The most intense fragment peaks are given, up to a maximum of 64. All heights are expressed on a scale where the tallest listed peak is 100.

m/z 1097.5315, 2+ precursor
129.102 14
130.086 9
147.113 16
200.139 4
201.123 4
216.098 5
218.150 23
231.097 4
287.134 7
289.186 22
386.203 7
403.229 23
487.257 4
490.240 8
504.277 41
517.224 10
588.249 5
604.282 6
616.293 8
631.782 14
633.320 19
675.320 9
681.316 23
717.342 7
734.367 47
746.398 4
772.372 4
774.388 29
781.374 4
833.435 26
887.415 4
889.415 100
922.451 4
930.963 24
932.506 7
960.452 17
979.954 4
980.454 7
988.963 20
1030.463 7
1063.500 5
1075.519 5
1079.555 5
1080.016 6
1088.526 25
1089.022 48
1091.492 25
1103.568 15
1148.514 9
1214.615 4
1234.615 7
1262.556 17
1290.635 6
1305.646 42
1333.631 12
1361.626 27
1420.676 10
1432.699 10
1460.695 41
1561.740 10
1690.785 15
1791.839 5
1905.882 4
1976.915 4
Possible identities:
#1 FADRNAVDAMGNVVTETNAAK (prob. 0.99)
Modified residues: none
Molecular formula: C91H148N28O33S
Calculated mass: 2193.0484 Da
Precursor error: +0.0 ppm
Explained intensity: 95%
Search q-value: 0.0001
Species: Vibrio cholerae
Residues the ladder does not order: F1-D3
Peak annotations: {"y1-H2O": 129.102, "y1-NH3": 130.086, "y1": 147.113, "y2-H2O": 200.139, "y2-NH3": 201.123, "int. TN": 216.098, "y2": 218.150, "int. TE": 231.097, "int. TNA": 287.134, "y3": 289.186, "y4-NH3": 386.203, "y4": 403.229, "b4": 490.240, "y5": 504.277, "b5": 604.282, "y6-NH3": 616.293, "b12++": 631.782, "y6": 633.320, "b6": 675.320, "b13++": 681.316, "y7-NH3": 717.342, "y7": 734.367, "a7": 746.398, "b15-H2O++": 772.372, "b7": 774.388, "b15++": 781.374, "y8": 833.435, "b17-H2O++": 887.415, "b8": 889.415, "y18-NH3++": 922.451, "y18++": 930.963, "y9": 932.506, "b9": 960.452, "b19-H2O++": 979.954, "b19-NH3++": 980.454, "b19++": 988.963, "a10": 1063.500, "p-H2O++": 1088.526, "p-NH3++": 1089.022, "b10": 1091.492, "y11": 1103.568, "b11": 1148.514, "y12": 1234.615, "b12": 1262.556, "y13": 1305.646, "a13": 1333.631, "b13": 1361.626, "y14": 1420.676, "a14": 1432.699, "b14": 1460.695, "b15": 1561.740, "b16": 1690.785, "b17": 1791.839, "b18": 1905.882, "b19": 1976.915}

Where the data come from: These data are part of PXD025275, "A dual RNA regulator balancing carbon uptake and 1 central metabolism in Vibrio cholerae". The biological material was derived from Vibrio cholerae O1 biovar El Tor str. N16961. The sample: material: cell lysate immunoprecipitate; genotype: wild type with empty vector control; treatment: anti-FLAG pull-down; medium: LB; time: mid-log phase. The protease used was trypsin. Measured on Q Exactive Plus (HCD).